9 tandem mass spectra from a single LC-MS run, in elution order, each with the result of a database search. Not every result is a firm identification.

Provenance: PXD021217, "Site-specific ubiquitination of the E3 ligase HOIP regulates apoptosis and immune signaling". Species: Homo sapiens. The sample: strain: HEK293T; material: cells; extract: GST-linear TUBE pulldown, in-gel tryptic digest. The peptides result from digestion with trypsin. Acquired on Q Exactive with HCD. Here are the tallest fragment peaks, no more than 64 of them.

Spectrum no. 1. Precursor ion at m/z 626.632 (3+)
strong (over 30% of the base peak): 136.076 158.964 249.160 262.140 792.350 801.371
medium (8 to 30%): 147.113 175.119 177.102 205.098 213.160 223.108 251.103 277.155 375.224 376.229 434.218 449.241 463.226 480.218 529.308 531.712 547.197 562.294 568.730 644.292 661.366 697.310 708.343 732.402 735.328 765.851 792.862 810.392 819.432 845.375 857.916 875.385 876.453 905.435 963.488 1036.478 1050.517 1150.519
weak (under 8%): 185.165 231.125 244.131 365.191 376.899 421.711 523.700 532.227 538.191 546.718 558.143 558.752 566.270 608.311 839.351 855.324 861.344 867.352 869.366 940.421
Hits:
  YIADKHNMLGGC[+45.9877]PKER	0.90
Interpreted peaks:
y1: 175.119
y4: 529.308
y6: 735.328
y7: 792.350
y8: 905.435
y9: 1036.478
y10: 1150.519
y11²⁺: 644.292
y12²⁺: 708.343
y13²⁺: 765.851
y14²⁺: 801.371
y15²⁺: 857.916
b2: 277.155
b7²⁺: 421.711
y14-NH3²⁺: 792.862
a2: 249.160
internal-DK: 244.131
imm Y: 136.076

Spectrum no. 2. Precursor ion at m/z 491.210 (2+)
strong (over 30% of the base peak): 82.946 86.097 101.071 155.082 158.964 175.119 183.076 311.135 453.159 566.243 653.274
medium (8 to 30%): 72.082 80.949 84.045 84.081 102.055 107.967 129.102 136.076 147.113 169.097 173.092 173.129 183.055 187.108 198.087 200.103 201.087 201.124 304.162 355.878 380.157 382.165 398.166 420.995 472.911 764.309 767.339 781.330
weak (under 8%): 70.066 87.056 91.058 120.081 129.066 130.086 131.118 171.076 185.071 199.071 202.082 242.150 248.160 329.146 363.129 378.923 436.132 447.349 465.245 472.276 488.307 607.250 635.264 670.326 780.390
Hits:
  EAQSIC[+45.9877]ER	0.90
Interpreted peaks:
y1: 175.119
y2: 304.162
y3: 453.159
y4: 566.243
y5: 653.274
y6: 781.330
b2: 201.087
b3: 329.146
y3-NH3: 436.132
y5-H2O: 635.264
y6-NH3: 764.309
y6-H2O²⁺: 382.165
b2-H2O: 183.076
b3-H2O: 311.135
b4-H2O: 398.166
a1: 102.055
a2: 173.092
internal-SI-CO: 173.129
internal-AQ: 200.103
internal-SI: 201.124
imm E-H2O: 84.045
imm L/I: 86.097
imm Q: 101.071

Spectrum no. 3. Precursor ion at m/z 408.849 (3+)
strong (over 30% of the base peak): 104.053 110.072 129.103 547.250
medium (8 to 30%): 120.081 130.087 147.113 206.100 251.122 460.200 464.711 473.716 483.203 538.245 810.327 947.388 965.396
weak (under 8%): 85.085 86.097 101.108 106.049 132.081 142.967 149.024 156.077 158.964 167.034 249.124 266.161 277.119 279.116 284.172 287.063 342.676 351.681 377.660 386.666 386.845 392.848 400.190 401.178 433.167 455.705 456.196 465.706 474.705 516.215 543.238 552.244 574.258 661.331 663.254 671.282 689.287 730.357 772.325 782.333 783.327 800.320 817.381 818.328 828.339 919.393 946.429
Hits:
  MFEDRLC[+45.9877]HK	0.90
Interpreted peaks:
y1: 147.113
y2: 284.172
y3: 433.167
y5²⁺: 351.681
y6: 817.381
y7: 946.429
y7²⁺: 473.716
y8²⁺: 547.250
b2: 279.116
y1-H2O: 129.103
y1-NH3: 130.087
y2-H2O: 266.161
y6-H2O²⁺: 400.190
y7-H2O²⁺: 464.711
y8-H2O²⁺: 538.245
a2: 251.122
internal-FE-CO: 249.124
internal-FE: 277.119
internal-C[+45.9877]H: 287.063
internal-EDR: 401.178
imm L/I: 86.097
imm K: 101.108
imm M: 104.053
imm H: 110.072
imm F: 120.081

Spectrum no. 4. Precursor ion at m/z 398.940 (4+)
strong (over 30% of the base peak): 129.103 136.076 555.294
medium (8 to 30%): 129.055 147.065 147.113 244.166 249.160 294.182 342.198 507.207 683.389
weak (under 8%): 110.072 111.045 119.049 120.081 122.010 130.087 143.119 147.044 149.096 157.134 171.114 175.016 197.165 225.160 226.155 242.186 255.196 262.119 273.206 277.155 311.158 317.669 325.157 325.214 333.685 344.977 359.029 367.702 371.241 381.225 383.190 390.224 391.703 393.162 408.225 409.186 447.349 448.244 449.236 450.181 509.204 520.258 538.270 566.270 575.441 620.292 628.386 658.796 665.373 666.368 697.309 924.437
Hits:
  YIADKHNMLGGC[+45.9877]PK	0.90
Interpreted peaks:
y1: 147.113
y2: 244.166
y3: 393.162
y4: 450.181
y5: 507.207
y6: 620.292
y12²⁺: 658.796
b2: 277.155
b8³⁺: 325.157
y1-H2O: 129.103
y1-NH3: 130.087
y2-H2O: 226.155
a2: 249.160
imm H: 110.072
imm Y: 136.076

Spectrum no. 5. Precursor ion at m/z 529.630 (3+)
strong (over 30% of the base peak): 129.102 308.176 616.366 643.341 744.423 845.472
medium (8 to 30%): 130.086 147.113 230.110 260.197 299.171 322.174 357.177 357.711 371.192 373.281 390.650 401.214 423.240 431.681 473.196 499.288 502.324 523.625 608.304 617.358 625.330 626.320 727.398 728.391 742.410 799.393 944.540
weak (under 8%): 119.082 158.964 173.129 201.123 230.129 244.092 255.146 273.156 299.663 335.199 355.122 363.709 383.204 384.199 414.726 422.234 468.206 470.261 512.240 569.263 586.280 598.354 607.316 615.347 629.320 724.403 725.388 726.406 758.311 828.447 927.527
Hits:
  KENKELTLENQIK	0.90
Share of listed intensity explained: 40%
Interpreted peaks:
y1: 147.113
y2: 260.197
y6: 744.423
y7: 845.472
y7²⁺: 423.240
b5: 629.320
b6: 742.410
b7²⁺: 422.234
y1-H2O: 129.102
y1-NH3: 130.086
y6-NH3: 727.398
y6-H2O²⁺: 363.709
y7-NH3: 828.447
y7-NH3²⁺: 414.726
b6-H2O: 724.403
b6-NH3: 725.388
b8-NH3²⁺: 470.261
p-H2O³⁺: 523.625
internal-LEN: 357.177

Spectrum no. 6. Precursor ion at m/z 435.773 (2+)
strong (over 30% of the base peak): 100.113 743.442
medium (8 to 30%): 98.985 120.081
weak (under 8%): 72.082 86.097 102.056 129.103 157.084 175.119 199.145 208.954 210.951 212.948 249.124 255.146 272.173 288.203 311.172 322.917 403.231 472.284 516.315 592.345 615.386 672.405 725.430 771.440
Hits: unidentified

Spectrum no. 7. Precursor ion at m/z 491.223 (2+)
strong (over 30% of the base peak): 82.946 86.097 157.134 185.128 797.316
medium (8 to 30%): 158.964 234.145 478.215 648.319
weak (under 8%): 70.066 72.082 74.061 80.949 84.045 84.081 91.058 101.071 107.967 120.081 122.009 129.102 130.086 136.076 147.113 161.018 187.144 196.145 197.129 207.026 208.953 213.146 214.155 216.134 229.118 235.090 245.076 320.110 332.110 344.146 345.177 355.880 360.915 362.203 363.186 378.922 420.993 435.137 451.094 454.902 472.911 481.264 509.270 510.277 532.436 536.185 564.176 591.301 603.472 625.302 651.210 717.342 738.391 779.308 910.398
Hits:
  ALC[+45.9877]GLDESK	0.90
Interpreted peaks:
y1: 147.113
y2: 234.145
y3: 363.186
y4: 478.215
y5: 591.301
y6: 648.319
y7: 797.316
y8: 910.398
b2: 185.128
y1-H2O: 129.102
y1-NH3: 130.086
y2-H2O: 216.134
y3-H2O: 345.177
y7-H2O: 779.308
a2: 157.134
internal-C[+45.9877]G: 207.026
internal-LD: 229.118
internal-DE: 245.076
internal-LC[+45.9877]G: 320.110
internal-DES: 332.110
internal-C[+45.9877]GLD: 435.137
imm E-H2O: 84.045
imm K-NH3: 84.081
imm L/I: 86.097

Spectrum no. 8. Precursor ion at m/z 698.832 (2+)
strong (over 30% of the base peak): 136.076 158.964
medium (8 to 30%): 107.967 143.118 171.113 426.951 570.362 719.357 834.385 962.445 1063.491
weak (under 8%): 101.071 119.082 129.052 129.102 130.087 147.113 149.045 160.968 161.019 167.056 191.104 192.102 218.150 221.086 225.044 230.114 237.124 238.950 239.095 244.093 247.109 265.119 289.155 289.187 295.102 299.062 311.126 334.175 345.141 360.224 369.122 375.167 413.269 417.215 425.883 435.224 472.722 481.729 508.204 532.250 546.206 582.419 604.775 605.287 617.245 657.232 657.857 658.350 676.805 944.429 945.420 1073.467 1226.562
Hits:
  AVYTQDC[+45.9877]PLAAAK	0.90
Interpreted peaks:
y1: 147.113
y2: 218.150
y3: 289.187
y4: 360.224
y6: 570.362
y7: 719.357
y8: 834.385
y9: 962.445
y9²⁺: 481.729
y10: 1063.491
y10²⁺: 532.250
y11: 1226.562
b2: 171.113
b3: 334.175
b4: 435.224
y1-H2O: 129.102
y1-NH3: 130.087
y9-H2O: 944.429
y9-NH3: 945.420
y9-H2O²⁺: 472.722
y11-H2O²⁺: 604.775
b4-H2O: 417.215
a2: 143.118
internal-TQ: 230.114
internal-YT-CO: 237.124
internal-QD: 244.093
internal-YT-H2O: 247.109
internal-YT: 265.119
internal-TQD: 345.141
internal-YTQD: 508.204
imm Q: 101.071
imm Y: 136.076

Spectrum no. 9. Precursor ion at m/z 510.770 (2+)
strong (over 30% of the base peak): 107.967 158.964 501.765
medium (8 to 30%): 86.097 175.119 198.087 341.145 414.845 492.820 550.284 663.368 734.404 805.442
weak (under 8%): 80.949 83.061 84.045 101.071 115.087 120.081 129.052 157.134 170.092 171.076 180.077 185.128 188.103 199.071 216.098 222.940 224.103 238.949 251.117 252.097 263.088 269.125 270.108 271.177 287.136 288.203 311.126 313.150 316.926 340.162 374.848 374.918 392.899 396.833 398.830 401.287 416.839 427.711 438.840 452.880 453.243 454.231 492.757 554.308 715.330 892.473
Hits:
  QSAALC[+45.9877]LLR	0.90
Interpreted peaks:
y1: 175.119
y2: 288.203
y3: 401.287
y4: 550.284
y5: 663.368
y6: 734.404
y7: 805.442
y8: 892.473
b2: 216.098
b3: 287.136
y2-NH3: 271.177
b2-H2O: 198.087
b2-NH3: 199.071
b3-H2O: 269.125
b3-NH3: 270.108
b4-H2O: 340.162
b4-NH3: 341.145
b5-H2O: 453.243
b5-NH3: 454.231
b7-H2O: 715.330
a1: 101.071
a2: 188.103
p-H2O²⁺: 501.765
internal-AL-CO: 157.134
internal-AL: 185.128
internal-LC[+45.9877]: 263.088
imm Q-NH3: 84.045
imm L/I: 86.097